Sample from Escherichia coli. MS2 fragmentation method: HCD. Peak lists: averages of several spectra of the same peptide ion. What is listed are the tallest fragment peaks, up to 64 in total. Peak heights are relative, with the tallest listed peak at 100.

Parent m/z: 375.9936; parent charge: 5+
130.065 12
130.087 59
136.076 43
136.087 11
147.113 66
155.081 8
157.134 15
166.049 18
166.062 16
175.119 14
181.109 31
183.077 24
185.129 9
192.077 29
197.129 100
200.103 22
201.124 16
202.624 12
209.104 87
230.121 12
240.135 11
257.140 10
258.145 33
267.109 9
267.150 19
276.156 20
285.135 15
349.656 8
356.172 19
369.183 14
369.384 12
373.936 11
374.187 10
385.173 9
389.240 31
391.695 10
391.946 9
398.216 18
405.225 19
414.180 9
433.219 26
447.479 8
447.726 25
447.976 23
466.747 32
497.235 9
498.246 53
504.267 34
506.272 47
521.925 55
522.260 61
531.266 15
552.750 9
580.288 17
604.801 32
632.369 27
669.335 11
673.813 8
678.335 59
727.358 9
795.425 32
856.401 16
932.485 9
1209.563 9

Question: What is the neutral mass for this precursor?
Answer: 1874.932 Da. Working: subtract the proton mass 1.00728 from the m/z, then multiply by 5.

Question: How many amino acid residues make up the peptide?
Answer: Peptide length = 15 residues.

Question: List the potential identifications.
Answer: AQIAHFFEHYKDLEK
Probability correct: 0.99
Next best: none in contention

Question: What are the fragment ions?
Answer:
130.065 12 ?
130.087 59 y1-NH3
136.076 43 Y immonium
136.087 11 ?
147.113 66 y1
155.081 8 ?
157.134 15 int(IA-CO)
166.049 18 ?
166.062 16 ?
175.119 14 ?
181.109 31 int(AH-CO)
183.077 24 b2-NH3
185.129 9 int(IA)
192.077 29 ?
197.129 100 ?
200.103 22 b2
201.124 16 ?
202.624 12 ?
209.104 87 int(AH)
230.121 12 ?
240.135 11 ?
257.140 10 int(HF-CO)
258.145 33 y2-H2O
267.109 9 int(EH)
267.150 19 ?
276.156 20 y2
285.135 15 int(HF)
349.656 8 ?
356.172 19 int(AHF)
369.183 14 ?
369.384 12 ?
373.936 11 ?
374.187 10 ?
385.173 9 ?
389.240 31 y3
391.695 10 ?
391.946 9 ?
398.216 18 y6++
405.225 19 ?
414.180 9 int(FEH)
433.219 26 ?
447.479 8 ?
447.726 25 ?
447.976 23 ?
466.747 32 y7++
497.235 9 ?
498.246 53 y11+++
504.267 34 y4
506.272 47 ?
521.925 55 y12+++
522.260 61 y8-H2O++
531.266 15 y8++
552.750 9 ?
580.288 17 ?
604.801 32 y9++
632.369 27 y5
669.335 11 y10-H2O++
673.813 8 ?
678.335 59 y10++
727.358 9 ?
795.425 32 y6
856.401 16 ?
932.485 9 y7
1209.563 9 ?

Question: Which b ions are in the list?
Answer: b2.

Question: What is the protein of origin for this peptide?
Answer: Inorganic pyrophosphatase (ppa, P0A7A9), residues 133 to 147.

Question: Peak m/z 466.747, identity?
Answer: The peak at m/z 466.747 is assigned to y7++, which represents the last 7 residues (HYKDLEK), charge 2+.